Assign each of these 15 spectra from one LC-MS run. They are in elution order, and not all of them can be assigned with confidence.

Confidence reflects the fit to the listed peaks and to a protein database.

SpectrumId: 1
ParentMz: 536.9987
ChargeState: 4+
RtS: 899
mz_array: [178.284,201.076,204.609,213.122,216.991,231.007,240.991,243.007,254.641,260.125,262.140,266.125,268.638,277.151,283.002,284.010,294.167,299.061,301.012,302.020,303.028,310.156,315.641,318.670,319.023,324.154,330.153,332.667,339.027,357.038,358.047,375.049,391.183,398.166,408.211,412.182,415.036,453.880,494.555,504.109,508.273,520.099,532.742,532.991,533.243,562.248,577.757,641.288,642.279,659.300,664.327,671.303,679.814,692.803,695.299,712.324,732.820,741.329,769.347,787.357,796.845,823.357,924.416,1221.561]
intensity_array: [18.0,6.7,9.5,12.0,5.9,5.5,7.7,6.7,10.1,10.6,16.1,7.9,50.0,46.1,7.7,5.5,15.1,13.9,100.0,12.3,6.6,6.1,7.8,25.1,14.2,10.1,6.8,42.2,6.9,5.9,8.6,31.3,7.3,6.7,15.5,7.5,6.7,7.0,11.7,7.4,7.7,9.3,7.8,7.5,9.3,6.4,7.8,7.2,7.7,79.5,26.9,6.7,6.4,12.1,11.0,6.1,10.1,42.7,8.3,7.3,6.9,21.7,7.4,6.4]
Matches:
* RHNQQPTETEHQPGNEDK | 0.99
PTMs: none; Error: +1.2 ppm; Matched intensity: 53%; Bonds covered: 13 of 17; From protein: Hydrogenase-1 small chain (hyaA, P69739); Residues the ladder does not order: R1-H2, T9-E10, G14-N15, D17-K18
Peak labels:
204.609	b3²⁺
260.125	b4-NH3²⁺
262.140	y2
266.125	internal HQ
268.638	b4²⁺
294.167	b2
324.154	b5-NH3²⁺
330.153	y6²⁺
332.667	b5²⁺
391.183	y3
398.166	internal PGNE
408.211	b3
494.555	y13³⁺
532.742	prec-NH3⁴⁺
532.991	prec-NH3⁴⁺ isotope
533.243	prec-NH3⁴⁺ 2nd isotope
562.248	y5
577.757	y10²⁺
641.288	y6-H2O
642.279	y11²⁺
659.300	y6
664.327	b5
671.303	b11-NH3²⁺
679.814	b11²⁺
692.803	y12²⁺
695.299	internal PTETEH
732.820	y13-NH3²⁺
741.329	y13²⁺
769.347	y7-H2O
787.357	y7
796.845	y14-NH3²⁺
924.416	y8
1221.561	b10

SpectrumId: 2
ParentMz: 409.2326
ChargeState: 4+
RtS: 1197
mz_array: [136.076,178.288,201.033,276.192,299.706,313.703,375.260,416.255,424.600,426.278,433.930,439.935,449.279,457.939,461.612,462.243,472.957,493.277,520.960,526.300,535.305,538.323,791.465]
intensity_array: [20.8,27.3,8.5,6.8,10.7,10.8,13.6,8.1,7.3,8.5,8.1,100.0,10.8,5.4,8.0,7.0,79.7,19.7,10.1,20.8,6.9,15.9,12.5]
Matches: unidentified

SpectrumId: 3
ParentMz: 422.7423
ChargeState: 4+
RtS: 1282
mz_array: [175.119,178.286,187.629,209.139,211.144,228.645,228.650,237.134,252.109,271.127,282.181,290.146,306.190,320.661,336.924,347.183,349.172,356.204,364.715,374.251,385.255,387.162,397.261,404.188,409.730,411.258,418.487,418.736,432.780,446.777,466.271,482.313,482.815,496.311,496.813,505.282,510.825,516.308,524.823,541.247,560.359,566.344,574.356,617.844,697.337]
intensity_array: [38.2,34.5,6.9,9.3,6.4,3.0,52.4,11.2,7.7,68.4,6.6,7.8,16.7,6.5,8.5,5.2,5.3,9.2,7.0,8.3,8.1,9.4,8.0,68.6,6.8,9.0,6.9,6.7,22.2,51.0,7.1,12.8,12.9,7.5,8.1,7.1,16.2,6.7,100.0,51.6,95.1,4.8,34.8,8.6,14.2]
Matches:
* RAQVRPLAVGVHNDR | 0.99
PTMs: none; Error: +0.6 ppm; Matched intensity: 64%; Bonds covered: 10 of 14; From protein: Bifunctional aspartokinase/homoserine dehydrogenase 2 (metL, P00562); Residues the ladder does not order: R1-Q3, V4-R5, P6-L7
Peak labels:
175.119	y1
209.139	internal VH-CO
211.144	internal PL
237.134	internal VH
252.109	internal HN
271.127	y4²⁺
282.181	internal PLA
290.146	y2
306.190	b5²⁺
320.661	y5²⁺
349.172	y6²⁺
356.204	b3
387.162	y3-NH3
404.188	y3
411.258	b7²⁺
418.487	prec-NH3⁴⁺
418.736	prec-NH3⁴⁺ isotope
446.777	b8²⁺
496.311	b9²⁺
496.813	b9²⁺ isotope
505.282	b14³⁺
516.308	b10-NH3²⁺
524.823	b10²⁺
541.247	y4
574.356	b11²⁺
697.337	y6

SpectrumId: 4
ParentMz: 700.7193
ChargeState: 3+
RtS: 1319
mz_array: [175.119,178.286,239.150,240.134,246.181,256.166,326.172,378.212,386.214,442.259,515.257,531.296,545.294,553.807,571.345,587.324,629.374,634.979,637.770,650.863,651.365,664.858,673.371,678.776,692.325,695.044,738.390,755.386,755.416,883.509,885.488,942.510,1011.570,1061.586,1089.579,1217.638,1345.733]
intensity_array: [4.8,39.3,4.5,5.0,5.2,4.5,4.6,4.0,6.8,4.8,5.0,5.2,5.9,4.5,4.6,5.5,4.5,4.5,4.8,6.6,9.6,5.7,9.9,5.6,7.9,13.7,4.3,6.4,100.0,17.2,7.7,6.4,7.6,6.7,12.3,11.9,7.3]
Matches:
* RKGSSLQQGFQKPAQAVNR | 0.90
PTMs: none; Error: +0.6 ppm; Matched intensity: 64%; Bonds covered: 8 of 18; From protein: Translation initiation factor IF-2 (infB, P0A706); Residues the ladder does not order: R1-L6, P13-A14, Q15-N18
Peak labels:
175.119	y1
378.212	y7²⁺
442.259	y8²⁺
545.294	b10²⁺
587.324	y5
629.374	b6
664.858	b12-NH3²⁺
673.371	b12²⁺
695.044	prec-NH3³⁺
738.390	y7-NH3
755.416	y7
883.509	y8
885.488	b8
942.510	b9
1011.570	y9
1061.586	a10
1089.579	b10
1217.638	b11
1345.733	b12

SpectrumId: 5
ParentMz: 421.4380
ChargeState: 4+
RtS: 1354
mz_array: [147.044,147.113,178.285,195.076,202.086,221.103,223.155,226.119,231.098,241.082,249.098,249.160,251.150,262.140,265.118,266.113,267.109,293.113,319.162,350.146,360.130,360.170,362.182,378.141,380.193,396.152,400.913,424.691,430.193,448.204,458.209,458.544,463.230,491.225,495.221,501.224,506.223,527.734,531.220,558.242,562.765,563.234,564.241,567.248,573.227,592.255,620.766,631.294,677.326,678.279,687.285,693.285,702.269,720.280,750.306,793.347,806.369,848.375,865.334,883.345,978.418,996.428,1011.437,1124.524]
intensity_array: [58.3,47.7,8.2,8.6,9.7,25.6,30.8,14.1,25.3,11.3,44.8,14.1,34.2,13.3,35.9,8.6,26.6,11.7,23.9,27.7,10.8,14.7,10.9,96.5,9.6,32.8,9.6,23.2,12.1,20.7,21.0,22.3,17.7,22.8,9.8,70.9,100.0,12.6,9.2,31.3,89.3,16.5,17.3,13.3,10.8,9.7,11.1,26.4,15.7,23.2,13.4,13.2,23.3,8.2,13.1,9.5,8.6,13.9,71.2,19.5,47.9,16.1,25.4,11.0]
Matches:
* YEEHLYERDEGDK | 0.99
PTMs: none; Error: +0.5 ppm; Matched intensity: 42%; Bonds covered: 11 of 12; From protein: Glutathione S-transferase class-mu 26 kDa isozyme (P08515); Residues the ladder does not order: Y1-E2
Peak labels:
147.113	y1
262.140	y2
265.118	a2
293.113	b2
319.162	y3
360.170	y6²⁺
362.182	internal EHL-H2O
378.141	internal EEH-H2O
380.193	internal EHL
396.152	internal EEH
424.691	y7²⁺
430.193	y4-H2O
448.204	y4
506.223	y8²⁺
562.765	y9²⁺
563.234	y5
564.241	internal YERD
631.294	y10²⁺
848.375	y7
1011.437	y8
1124.524	y9

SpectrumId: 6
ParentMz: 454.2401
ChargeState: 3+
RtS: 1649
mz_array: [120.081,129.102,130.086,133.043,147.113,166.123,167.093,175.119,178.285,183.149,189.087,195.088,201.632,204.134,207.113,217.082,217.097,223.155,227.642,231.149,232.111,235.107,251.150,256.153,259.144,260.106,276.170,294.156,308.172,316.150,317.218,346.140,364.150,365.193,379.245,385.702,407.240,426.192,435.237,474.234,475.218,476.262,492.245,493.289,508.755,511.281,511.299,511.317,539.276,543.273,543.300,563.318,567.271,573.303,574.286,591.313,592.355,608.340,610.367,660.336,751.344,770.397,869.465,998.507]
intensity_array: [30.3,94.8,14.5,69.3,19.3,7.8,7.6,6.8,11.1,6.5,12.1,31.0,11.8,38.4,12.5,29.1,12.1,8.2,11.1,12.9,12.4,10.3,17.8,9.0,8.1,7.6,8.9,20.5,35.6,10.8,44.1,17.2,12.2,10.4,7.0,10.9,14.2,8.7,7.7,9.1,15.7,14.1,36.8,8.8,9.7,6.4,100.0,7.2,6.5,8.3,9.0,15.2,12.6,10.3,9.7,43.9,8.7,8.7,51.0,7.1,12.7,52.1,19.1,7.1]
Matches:
* KFSEVC[Carbamidomethyl]VGHLGK | 0.99
PTMs: carbamidomethylation on C6; Error: +1.1 ppm; Matched intensity: 86%; Bonds covered: 10 of 11; From protein: Respiratory nitrate reductase 1 alpha chain (narG, P09152); Residues the ladder does not order: K1-F2
Peak labels:
120.081	imm. F
129.102	y1-H2O
130.086	y1-NH3
133.043	imm. C(cam)
147.113	y1
167.093	internal GH-CO
189.087	internal SE-CO
195.088	internal GH
204.134	y2
207.113	internal FS-CO
217.082	internal SE
217.097	internal FS-H2O
223.155	internal HL-CO
227.642	y4²⁺
232.111	internal VC[Carbamidomethyl]-CO
235.107	internal FS
251.150	internal HL
256.153	y5²⁺
259.144	b2-NH3
260.106	internal VC[Carbamidomethyl]
276.170	b2
294.156	internal VGH
308.172	internal GHL
316.150	internal SEV
317.218	y3
346.140	internal FSE-H2O
364.150	internal FSE
365.193	internal GHLG
385.702	y7²⁺
407.240	internal VGHL
435.237	y8²⁺
474.234	b4-H2O
475.218	b4-NH3
492.245	b4
511.299	y5
543.273	y10²⁺
563.318	a5
573.303	b5-H2O
574.286	b5-NH3
591.313	b5
610.367	y6
751.344	b6
770.397	y7
869.465	y8
998.507	y9

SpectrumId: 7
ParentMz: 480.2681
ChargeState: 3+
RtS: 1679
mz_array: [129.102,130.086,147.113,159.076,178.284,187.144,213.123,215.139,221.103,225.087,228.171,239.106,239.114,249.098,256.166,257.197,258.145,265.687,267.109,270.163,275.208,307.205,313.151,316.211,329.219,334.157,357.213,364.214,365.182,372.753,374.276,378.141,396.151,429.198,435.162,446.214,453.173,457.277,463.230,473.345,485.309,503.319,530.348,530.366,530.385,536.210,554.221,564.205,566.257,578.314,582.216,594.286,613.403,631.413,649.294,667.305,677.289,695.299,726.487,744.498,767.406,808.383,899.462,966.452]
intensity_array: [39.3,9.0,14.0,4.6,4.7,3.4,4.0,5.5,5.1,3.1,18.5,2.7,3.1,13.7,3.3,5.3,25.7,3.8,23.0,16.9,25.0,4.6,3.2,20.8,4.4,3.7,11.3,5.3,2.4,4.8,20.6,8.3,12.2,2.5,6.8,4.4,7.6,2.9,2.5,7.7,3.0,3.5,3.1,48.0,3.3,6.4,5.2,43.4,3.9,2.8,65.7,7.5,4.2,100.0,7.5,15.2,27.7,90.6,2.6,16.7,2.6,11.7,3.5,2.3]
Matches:
* EHEGEIITGVVKK | 0.99
PTMs: none; Error: -0.2 ppm; Matched intensity: 87%; Bonds covered: 11 of 12; From protein: Transcription termination/antitermination protein NusA (nusA, P0AFF8); Residues the ladder does not order: E1-H2
Peak labels:
129.102	y1-H2O
130.086	y1-NH3
147.113	y1
159.076	internal TG
187.144	internal IT-CO
215.139	internal IT
228.171	internal VK
239.114	a2
249.098	b2-H2O
256.166	internal GVV
257.197	y2-H2O
258.145	internal TGV
265.687	y5²⁺
267.109	b2
275.208	y2
307.205	y6-H2O²⁺
316.211	y6²⁺
357.213	internal TGVV
372.753	y7²⁺
374.276	y3
378.141	b3-H2O
396.151	b3
429.198	internal EGEI
435.162	b4-H2O
446.214	b8-H2O²⁺
453.173	b4
473.345	y4
530.366	y5
554.221	a5
564.205	b5-H2O
582.216	b5
613.403	y6-H2O
631.413	y6
667.305	a6
677.289	b6-H2O
695.299	b6
726.487	y7-H2O
744.498	y7
808.383	b7
966.452	b9

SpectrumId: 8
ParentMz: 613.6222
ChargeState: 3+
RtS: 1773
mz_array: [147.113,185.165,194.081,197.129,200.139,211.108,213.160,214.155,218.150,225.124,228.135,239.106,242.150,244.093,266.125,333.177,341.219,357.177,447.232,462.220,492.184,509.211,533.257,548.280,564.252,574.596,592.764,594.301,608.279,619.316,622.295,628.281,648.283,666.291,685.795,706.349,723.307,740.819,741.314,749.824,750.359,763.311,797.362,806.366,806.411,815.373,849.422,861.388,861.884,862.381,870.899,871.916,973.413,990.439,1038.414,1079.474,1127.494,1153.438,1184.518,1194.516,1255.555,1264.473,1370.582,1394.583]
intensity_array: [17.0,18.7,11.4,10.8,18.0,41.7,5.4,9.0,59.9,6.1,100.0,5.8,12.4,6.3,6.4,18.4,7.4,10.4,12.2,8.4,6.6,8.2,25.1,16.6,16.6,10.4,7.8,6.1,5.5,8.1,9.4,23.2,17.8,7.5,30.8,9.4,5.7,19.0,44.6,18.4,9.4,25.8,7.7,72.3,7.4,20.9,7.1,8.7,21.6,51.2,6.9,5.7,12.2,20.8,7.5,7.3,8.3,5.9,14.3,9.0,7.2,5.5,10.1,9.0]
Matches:
* VQIQDAGHQVDDAEDAK | 0.99
PTMs: none; Error: +0.3 ppm; Matched intensity: 75%; Bonds covered: 15 of 16; From protein: Transcriptional regulatory protein PhoP (phoP, Q8X738); Residues the ladder does not order: V1-Q2
Peak labels:
147.113	y1
200.139	a2
211.108	b2-NH3
214.155	internal QI-CO
218.150	y2
228.135	b2
242.150	internal QI
244.093	internal QD
266.125	internal HQ
333.177	y3
341.219	b3
357.177	internal IQD
462.220	y4
533.257	y5
564.252	y10²⁺
592.764	y11²⁺
628.281	y12²⁺
648.283	y6
685.795	y13²⁺
740.819	y14-H2O²⁺
741.314	y14-NH3²⁺
749.824	y14²⁺
763.311	y7
797.362	y15-H2O²⁺
806.366	y15²⁺
849.422	b8
861.388	y16-H2O²⁺
861.884	y16-NH3²⁺
862.381	y8
973.413	y9-NH3
990.439	y9
1127.494	y10
1184.518	y11
1255.555	y12
1370.582	y13

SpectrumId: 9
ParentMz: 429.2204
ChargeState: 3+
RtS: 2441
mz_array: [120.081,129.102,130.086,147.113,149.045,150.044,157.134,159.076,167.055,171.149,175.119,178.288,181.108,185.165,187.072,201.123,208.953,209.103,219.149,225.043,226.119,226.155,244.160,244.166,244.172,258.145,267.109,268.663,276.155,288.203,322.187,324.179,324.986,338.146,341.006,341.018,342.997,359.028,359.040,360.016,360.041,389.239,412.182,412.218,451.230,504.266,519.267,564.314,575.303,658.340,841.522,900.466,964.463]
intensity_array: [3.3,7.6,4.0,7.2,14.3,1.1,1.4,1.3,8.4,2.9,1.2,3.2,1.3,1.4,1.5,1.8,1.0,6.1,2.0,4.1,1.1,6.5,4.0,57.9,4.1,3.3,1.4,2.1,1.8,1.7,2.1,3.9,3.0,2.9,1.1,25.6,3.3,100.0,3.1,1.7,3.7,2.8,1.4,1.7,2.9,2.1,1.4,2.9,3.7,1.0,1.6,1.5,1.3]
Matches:
* IAHELM[Oxidation]ADLEK | 0.90
PTMs: oxidation on M6; Error: +0.8 ppm; Matched intensity: 14%; Bonds covered: 8 of 10; From protein: DNA gyrase subunit A (gyrA, P0AES4); Residues the ladder does not order: I1-H3
Peak labels:
129.102	y1-H2O
130.086	y1-NH3
147.113	y1
157.134	a2
226.119	b4²⁺
258.145	y2-H2O
276.155	y2
322.187	b3
389.239	y3
451.230	b4
504.266	y4
564.314	b5
575.303	y5
658.340	y6-CH4SO
900.466	y8-CH4SO
964.463	y8

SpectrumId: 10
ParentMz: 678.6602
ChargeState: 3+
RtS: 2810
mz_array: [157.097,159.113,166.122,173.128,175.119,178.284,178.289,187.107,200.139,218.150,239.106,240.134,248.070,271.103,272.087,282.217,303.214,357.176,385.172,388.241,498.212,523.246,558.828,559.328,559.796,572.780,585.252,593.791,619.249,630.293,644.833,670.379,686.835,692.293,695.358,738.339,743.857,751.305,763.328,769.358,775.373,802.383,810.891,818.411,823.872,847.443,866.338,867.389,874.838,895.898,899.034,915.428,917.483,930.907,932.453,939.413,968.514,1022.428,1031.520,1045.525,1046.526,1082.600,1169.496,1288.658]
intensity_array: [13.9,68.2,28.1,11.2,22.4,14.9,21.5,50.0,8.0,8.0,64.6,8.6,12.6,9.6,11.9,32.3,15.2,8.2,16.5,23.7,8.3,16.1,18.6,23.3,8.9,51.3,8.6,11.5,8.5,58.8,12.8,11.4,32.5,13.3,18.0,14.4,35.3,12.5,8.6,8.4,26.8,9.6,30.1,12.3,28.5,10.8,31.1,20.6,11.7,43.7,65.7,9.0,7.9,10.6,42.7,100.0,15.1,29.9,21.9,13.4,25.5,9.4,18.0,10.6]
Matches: no confident match

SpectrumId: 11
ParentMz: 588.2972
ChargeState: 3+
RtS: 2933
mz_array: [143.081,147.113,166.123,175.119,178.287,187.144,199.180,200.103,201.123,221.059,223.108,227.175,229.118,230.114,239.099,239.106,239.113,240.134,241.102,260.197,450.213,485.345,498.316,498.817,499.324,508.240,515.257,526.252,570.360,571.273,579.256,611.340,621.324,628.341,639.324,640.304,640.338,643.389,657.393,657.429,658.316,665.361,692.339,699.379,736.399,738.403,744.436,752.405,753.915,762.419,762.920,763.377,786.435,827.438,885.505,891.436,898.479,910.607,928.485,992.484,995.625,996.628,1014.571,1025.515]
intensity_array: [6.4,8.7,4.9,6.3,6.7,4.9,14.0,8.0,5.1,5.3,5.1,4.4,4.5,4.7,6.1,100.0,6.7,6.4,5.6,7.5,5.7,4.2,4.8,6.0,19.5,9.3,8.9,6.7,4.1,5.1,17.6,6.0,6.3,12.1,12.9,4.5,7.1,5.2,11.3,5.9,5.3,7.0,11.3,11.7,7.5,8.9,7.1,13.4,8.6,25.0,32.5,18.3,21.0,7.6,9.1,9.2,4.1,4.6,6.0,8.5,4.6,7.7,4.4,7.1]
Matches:
* AAGATTANITQAIEQM[Oxidation]R | 0.99
PTMs: oxidation on M16; Error: +1.0 ppm; Matched intensity: 23%; Bonds covered: 10 of 16; From protein: Chaperone protein ClpB (clpB, P63285); Residues the ladder does not order: A4-N8, Q15-M16
Peak labels:
143.081	b2
175.119	y1
200.103	b3
450.213	y3
515.257	y4-CH4SO
579.256	y4
628.341	y5-CH4SO
640.304	b8-H2O
658.316	b8
692.339	y5
699.379	y6-CH4SO
763.377	y6
827.438	y7-CH4SO
891.436	y7
928.485	y8-CH4SO
992.484	y8

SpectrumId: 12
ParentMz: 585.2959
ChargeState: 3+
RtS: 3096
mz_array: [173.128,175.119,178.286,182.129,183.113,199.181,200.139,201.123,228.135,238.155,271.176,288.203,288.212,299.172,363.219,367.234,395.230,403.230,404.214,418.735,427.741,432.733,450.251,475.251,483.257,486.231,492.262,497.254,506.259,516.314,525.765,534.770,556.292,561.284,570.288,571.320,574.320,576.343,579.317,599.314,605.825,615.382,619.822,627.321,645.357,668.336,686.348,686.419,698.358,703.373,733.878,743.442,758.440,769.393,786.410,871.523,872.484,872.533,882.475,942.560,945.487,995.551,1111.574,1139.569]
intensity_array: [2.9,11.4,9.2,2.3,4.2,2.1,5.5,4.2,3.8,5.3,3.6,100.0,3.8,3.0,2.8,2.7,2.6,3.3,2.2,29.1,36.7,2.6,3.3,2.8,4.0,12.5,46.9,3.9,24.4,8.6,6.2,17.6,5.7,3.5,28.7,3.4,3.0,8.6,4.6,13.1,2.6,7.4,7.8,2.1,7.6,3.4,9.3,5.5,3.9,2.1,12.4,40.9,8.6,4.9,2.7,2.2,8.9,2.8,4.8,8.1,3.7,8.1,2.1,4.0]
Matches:
* VGEEGVETALAATVHDR | 0.90
PTMs: none; Error: +0.9 ppm; Matched intensity: 4%; Bonds covered: 5 of 16; From protein: Histidine biosynthesis bifunctional protein HisIE (hisI, Q9S5G3); Residues the ladder does not order: V1-A9, T13-D16
Peak labels:
175.119	y1
627.321	y5
698.358	y6
769.393	y7
882.475	y8

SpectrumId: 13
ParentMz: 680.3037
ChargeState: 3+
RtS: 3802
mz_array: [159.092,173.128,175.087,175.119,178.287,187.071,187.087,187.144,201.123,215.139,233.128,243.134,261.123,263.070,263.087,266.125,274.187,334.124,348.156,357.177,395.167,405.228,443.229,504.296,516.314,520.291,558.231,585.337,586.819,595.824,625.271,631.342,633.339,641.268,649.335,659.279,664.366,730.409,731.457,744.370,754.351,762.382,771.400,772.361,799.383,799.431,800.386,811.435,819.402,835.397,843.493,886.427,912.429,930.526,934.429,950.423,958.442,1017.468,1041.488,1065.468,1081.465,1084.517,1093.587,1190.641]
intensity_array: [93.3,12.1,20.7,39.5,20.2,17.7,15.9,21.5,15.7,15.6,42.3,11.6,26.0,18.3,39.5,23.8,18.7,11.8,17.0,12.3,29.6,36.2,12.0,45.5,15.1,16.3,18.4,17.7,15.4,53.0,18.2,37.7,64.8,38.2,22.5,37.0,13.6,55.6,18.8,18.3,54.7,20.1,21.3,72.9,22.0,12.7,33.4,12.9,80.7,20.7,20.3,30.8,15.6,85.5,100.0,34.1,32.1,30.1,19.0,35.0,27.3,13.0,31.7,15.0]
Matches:
* AGHEYTLWM[Oxidation]DGEEVMVR | 0.99
PTMs: oxidation on M9; Error: -1.6 ppm; Matched intensity: 51%; Bonds covered: 14 of 16; From protein: UPF0231 protein YacL (yacL, P0A8E6); Residues the ladder does not order: A1-H3
Peak labels:
159.092	imm. W
175.119	y1
187.071	internal GE
187.144	internal TL-CO
215.139	internal TL
263.070	internal M[Oxidation]D
266.125	b3
274.187	y2
334.124	internal WM[Oxidation]
395.167	b4
405.228	y3
504.296	y4
558.231	b5
625.271	y10-H2O²⁺
633.339	y5
641.268	b6-H2O
659.279	b6
744.370	y6-H2O
754.351	b7-H2O
762.382	y6
772.361	b7
819.402	y7
934.429	y8
958.442	b8
1017.468	y9-CH4SO
1081.465	y9

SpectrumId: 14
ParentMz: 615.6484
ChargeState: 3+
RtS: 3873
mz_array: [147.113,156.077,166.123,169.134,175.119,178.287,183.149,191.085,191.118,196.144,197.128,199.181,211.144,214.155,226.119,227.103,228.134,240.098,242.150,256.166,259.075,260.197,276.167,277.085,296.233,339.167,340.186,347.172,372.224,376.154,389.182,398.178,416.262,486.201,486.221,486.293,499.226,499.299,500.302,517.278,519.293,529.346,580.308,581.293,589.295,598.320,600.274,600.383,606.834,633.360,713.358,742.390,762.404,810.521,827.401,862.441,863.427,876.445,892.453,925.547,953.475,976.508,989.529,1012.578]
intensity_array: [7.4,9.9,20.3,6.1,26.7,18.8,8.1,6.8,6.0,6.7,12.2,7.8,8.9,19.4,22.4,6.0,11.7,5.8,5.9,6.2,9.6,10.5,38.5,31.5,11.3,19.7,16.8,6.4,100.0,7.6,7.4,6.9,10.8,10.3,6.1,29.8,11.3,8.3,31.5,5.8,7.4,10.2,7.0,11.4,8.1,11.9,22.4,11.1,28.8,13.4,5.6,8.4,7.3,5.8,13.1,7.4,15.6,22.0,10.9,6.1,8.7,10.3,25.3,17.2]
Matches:
* FAGAVAPQYLNITTGGQH | 0.90
PTMs: none; Error: +0.9 ppm; Matched intensity: 11%; Bonds covered: 9 of 17; From protein: Nitrate reductase molybdenum cofactor assembly chaperone NarJ (narJ, P0AF27); Residues the ladder does not order: F1-A4, V5-A6, P7-Q8, Y9-L10, G15-Q17
Peak labels:
156.077	y1
191.118	a2
347.172	b4
398.178	y4
499.226	y5
517.278	b6
600.274	y6
713.358	y7
742.390	b8
827.401	y8

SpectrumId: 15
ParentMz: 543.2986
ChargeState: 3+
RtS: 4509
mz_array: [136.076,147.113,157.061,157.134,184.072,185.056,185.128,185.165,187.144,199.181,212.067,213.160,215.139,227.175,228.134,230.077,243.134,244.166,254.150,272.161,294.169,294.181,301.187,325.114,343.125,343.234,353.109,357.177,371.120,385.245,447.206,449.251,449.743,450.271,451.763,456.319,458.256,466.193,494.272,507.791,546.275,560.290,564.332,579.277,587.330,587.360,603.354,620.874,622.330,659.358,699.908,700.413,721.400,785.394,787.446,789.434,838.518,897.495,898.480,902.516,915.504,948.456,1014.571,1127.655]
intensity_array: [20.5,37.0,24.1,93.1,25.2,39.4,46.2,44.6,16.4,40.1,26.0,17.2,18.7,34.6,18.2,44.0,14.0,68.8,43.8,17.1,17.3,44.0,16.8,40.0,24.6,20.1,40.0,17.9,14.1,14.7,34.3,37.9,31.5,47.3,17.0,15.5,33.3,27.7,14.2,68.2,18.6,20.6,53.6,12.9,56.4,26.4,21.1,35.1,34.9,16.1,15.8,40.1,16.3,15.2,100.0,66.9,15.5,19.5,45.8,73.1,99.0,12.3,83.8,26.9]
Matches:
* KFAFFSIGVQGADIK | 0.90
PTMs: none; Error: -1.8 ppm; Matched intensity: 6%; Bonds covered: 3 of 14; From protein: Uncharacterized protein (yegL, Q8X7J6); Residues the ladder does not order: K1-F4, F5-G8, V9-I14
Peak labels:
147.113	y1
449.743	b8²⁺
494.272	b4
898.480	b8

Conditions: Sample: Escherichia coli. Recorded for this sample: run type: fraction series; strain: K12; material: affinity pull-down eluate from cell lysate; genotype: SPA-tagged nusG; treatment: anti-FLAG pull-down, bait NusG; extract: sulfo-SDA crosslinked tryptic peptides, peptide size exclusion fraction; fraction: SEC fraction 10. The protease used was trypsin. The instrument was Orbitrap Fusion Lumos.